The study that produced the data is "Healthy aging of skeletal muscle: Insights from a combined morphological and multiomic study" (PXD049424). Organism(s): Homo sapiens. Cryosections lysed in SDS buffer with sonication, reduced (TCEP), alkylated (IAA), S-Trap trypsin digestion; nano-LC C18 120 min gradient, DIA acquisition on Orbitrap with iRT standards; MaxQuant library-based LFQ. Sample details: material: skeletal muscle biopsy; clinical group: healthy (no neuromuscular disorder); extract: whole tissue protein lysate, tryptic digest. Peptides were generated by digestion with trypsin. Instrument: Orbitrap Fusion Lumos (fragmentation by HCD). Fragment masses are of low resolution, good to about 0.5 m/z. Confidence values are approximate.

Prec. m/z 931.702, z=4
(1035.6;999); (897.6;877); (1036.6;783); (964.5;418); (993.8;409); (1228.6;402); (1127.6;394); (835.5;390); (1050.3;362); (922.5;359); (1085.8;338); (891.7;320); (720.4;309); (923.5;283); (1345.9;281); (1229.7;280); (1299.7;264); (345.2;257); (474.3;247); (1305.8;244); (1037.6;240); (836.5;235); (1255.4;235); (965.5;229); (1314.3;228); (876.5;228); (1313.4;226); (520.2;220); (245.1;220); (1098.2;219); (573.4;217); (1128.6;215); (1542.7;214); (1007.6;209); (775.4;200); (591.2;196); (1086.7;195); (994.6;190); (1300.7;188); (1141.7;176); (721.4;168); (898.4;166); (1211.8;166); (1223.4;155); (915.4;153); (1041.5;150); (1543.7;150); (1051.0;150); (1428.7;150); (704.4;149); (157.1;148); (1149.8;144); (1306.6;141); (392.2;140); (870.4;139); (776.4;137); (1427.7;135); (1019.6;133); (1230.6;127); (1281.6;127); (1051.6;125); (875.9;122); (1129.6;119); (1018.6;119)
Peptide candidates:
- KIEFEQFLPM[Oxidation]M[Oxidation]QAISNNKDQATYEDFVEGLR, 90%
PTMs: oxidation on M10 and oxidation on M11 | Elemental formula: C164H251N41O54S2 | Bond coverage: 19 of 30 | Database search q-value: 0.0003 | Protein match: Myosin light chain 1/3, skeletal muscle isoform (MYL1, P05976) | Protein's organism: Homo sapiens | Stretches of unproven order: K1-Q6, P9-M10, S15-K18, G29-R31
Peak assignments:
157.1,y1-H2O
345.2,y3
474.3,y4
573.4,y5
720.4,y6
721.4,y6 iso1
775.4,b6
835.5,y7
836.5,y7 iso1
897.6,y23+++
922.5,b7
964.5,y8
965.5,y8 iso1
993.8,y17++
1007.6,a8
1018.6,b8-NH3 or b17-H2O++
1035.6,b8
1036.6,b8 iso1
1050.3,y18++
1085.8,y19++
1127.6,y9
1128.6,y9 iso1
1149.8,y20++
1223.4,y21++
1228.6,y10
1229.7,y10 iso1
1281.6,y11-H2O
1299.7,y11
1300.7,y11 iso1
1427.7,y12
1428.7,y12 iso1
1542.7,y13
1543.7,y13 iso1